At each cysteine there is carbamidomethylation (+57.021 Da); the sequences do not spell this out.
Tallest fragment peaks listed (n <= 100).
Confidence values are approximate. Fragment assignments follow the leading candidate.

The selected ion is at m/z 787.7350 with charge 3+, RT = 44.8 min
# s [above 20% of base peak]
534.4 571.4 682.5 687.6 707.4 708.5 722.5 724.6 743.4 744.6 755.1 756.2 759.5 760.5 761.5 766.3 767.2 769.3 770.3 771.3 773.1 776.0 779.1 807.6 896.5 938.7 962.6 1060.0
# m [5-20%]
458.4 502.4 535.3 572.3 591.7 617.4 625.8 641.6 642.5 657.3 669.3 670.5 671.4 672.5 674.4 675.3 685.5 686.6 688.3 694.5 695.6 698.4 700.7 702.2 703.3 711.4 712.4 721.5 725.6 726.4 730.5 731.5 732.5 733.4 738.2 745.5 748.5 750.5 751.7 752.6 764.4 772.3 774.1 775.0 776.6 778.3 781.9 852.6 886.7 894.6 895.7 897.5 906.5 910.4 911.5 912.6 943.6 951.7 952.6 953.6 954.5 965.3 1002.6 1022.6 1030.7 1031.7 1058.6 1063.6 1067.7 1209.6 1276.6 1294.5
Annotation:
458.4 → y4
534.4 → y9++
571.4 → y5
641.6 → y11++
707.4 → y19+++
708.5 → y6
726.4 → y13++
807.6 → y7
852.6 → y15++
910.4 → b8
938.7 → y17++
954.5 → y8
1060.0 → y19++
1067.7 → y9
1294.5 → b12
Ranked matches:
#1 ELNEGDHDGLVDIM[Oxidation]VHLLAVR (0.99)
PTMs: oxidation on M14
Formula: C101H165N29O34S
Theoretical neutral mass: 2360.1794 Da
Error: +1.6 ppm
Bond coverage: 11 of 20
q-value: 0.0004
Precursor neutral mass: 2360.183 Da
Order not shown by the fragments: E1-L2, N3-E4, G5-D6, H7-D8, G9-L10, V11-D12, L18-R21

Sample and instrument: Sample conditions: run type: standard; material: synthetic tryptic peptide pool. Data were collected with CID fragmentation on Orbitrap Fusion ETD. Fragment masses are of low resolution, good to about 0.5 m/z. Sample: chemically synthesised peptides.